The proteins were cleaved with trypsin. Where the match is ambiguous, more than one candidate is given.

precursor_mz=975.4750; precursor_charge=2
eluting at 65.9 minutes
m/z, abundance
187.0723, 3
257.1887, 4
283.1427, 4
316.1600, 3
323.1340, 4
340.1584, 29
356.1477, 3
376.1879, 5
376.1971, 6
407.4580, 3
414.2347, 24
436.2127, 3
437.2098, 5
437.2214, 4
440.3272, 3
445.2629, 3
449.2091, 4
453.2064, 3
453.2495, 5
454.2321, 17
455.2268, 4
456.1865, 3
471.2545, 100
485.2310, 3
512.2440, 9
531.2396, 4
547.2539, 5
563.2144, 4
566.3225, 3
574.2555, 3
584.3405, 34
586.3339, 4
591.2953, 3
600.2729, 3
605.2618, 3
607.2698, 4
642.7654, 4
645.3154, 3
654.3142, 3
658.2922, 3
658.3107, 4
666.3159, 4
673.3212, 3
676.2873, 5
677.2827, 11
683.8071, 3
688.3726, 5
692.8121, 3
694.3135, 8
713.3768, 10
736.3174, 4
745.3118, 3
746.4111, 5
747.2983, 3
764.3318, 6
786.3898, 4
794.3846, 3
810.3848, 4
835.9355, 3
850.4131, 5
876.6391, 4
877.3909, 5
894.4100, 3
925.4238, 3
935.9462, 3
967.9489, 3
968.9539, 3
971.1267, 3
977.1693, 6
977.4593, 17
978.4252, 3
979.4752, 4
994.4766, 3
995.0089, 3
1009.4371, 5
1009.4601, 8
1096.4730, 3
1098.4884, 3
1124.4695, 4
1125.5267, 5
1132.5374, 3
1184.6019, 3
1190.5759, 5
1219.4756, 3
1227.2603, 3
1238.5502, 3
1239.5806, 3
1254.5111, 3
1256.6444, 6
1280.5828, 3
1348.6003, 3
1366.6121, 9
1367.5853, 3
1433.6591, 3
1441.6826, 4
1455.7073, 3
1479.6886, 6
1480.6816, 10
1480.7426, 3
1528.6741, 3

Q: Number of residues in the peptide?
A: 18 residues.

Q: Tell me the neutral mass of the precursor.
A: Neutral mass = 2 × (m/z − 1.00728) = 1948.935 Da.

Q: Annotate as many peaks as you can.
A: 414.2347: y4, 471.2545: y5, 584.3405: y6, 713.3768: y7, 1256.6444: y12, 531.2396: b5, 694.3135: b6, 894.4100: b8, 1009.4371: b9, 1124.4695: b10, 1366.6121: b12, 1479.6886: b13, 454.2321: y5-NH3, 676.2873: b6-H2O, 677.2827: b6-NH3, 877.3909: b8-NH3, 1348.6003: b12-H2O, 1096.4730: a10, 340.1584: int(GPGQ), 1480.6816: b13 13C

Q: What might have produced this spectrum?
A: ISENSYSLDDLEIGPGQL
Match probability: 0.99

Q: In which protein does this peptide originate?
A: LIM domain and actin-binding protein 1 (LIMA1, Q9UHB6), residues 224 to 241.

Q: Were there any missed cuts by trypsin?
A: Zero.

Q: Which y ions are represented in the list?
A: y4, y5, y6, y7 and y12.